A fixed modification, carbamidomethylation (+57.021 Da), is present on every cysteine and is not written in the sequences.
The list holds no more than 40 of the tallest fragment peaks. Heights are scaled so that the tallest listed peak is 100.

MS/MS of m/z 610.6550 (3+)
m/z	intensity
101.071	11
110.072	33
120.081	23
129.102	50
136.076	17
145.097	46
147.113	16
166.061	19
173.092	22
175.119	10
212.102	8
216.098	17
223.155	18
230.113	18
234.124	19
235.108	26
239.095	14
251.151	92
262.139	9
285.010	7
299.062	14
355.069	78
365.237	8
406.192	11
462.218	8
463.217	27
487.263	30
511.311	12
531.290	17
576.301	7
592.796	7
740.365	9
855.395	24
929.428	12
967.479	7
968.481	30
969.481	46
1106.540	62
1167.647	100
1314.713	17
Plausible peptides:
1. TAGATNFPVENLKPNTR: 0.90
Modifications: none | Calculated monoisotopic mass: 1828.9432 Da | Matched intensity: 27% | Observed mass: 1828.943 Da | Residues the ladder does not order: T1-A2, A4-N6, P8-K13, P14-T16
Ion assignments: 120.08 immonium F, 145.10 a2, 173.09 b2, 175.12 y1, 212.10 b3-H2O, 230.11 b3, 487.26 y4, 1167.65 y10, 1314.71 y11

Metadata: Sample organism: Xenopus laevis. The sample: material: calvaria bone (frontoparietal); time: stage NF60 (metamorphic tadpole). The protease here was trypsin. MS used: Q Exactive HF-X. Note that fragments of known charge are reported as if singly charged.